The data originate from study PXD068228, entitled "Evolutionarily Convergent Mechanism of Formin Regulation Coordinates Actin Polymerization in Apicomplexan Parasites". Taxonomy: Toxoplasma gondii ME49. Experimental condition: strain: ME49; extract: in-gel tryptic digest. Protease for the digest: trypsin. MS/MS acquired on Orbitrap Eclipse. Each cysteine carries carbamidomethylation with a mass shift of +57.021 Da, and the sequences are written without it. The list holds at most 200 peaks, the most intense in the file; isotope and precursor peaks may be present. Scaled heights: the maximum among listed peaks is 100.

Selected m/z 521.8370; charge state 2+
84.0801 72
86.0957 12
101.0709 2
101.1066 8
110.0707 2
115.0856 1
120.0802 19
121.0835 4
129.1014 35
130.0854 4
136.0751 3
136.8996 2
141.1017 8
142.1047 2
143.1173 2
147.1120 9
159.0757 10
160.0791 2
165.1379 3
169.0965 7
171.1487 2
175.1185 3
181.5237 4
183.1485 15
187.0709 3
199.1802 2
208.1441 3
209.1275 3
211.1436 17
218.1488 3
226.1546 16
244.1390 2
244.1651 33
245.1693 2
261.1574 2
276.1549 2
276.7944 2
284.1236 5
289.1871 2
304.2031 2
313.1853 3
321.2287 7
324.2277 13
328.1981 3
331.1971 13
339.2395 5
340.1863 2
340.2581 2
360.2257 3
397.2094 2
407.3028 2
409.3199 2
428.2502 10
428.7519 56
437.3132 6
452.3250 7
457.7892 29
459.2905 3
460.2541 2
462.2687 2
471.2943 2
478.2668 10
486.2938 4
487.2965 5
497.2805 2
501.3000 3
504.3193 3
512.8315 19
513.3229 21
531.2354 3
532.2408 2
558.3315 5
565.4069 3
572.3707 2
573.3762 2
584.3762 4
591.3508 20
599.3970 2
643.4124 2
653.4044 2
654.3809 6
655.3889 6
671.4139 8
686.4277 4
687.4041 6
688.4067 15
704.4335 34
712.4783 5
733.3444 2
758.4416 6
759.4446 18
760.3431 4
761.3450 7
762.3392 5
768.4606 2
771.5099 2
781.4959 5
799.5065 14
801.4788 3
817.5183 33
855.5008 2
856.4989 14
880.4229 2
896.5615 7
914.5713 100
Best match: KPLIIFSPK
Chance of being right: 99%
Chemical formula: C52H87N11O11
Error: +0.8 ppm
Explained intensity: 68%
Backbone bonds with an ion: 8 of 8
Source protein: 2-oxoglutarate dehydrogenase, mitochondrial (TGME49_244200, S8F732)
Fragment annotation: 84.0801 imm. K-NH3 | 86.0957 imm. L/I | 101.1066 a1 | 120.0802 imm. F | 121.0835 imm. F 13C | 129.1014 y1-H2O | 130.0854 y1-NH3 | 147.1120 y1 | 183.1485 internal PL-CO | 208.1441 b2-H2O | 209.1275 b2-NH3 | 211.1436 internal PL | 218.1488 b4-NH3^2+ | 226.1546 b2 | 244.1651 y2 | 245.1693 y2 13C | 261.1574 internal IF | 313.1853 y3-H2O | 321.2287 b3-H2O | 324.2277 internal PLI | 331.1971 y3 | 339.2395 b3 | 340.2581 internal LII | 437.3132 internal PLII | 452.3250 b4 | 457.7892 y8^2+ | 460.2541 y4-H2O | 478.2668 y4 | 512.8315 precursor-H2O^2+ | 513.3229 precursor-NH3^2+ | 565.4069 b5 | 591.3508 y5 | 671.4139 internal PLIIFS | 686.4277 y6-H2O | 687.4041 y6-NH3 | 704.4335 y6 | 712.4783 b6 | 771.5099 a7 | 781.4959 b7-H2O | 799.5065 b7 | 817.5183 y7 | 896.5615 b8 | 914.5713 y8